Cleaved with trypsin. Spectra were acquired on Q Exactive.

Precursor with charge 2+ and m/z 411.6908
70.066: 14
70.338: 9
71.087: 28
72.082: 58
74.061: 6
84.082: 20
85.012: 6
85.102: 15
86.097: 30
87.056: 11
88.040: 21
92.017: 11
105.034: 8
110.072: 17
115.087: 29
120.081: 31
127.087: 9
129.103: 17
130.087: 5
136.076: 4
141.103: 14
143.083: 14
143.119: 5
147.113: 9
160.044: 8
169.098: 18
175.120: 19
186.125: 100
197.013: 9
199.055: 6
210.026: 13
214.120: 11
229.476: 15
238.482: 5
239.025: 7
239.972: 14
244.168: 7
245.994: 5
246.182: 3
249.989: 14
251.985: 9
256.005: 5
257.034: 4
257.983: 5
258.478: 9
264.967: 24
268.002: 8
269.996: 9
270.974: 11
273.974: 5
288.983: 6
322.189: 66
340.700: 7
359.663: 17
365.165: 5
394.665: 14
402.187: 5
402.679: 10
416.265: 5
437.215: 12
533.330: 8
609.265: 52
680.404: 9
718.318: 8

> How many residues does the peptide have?
Residue count: 7.

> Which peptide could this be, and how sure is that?
NVGDDFR
Certainty: high

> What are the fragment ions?
* 186.125 = a2
* 322.189 = y2
* 72.082 = imm(V)
* 609.265 = y5
* 120.081 = imm(F)
* 88.040 = imm(D)
* 175.120 = y1
* 437.215 = y3
* 214.120 = b2
* 87.056 = a1

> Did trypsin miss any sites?
Missed sites: 0.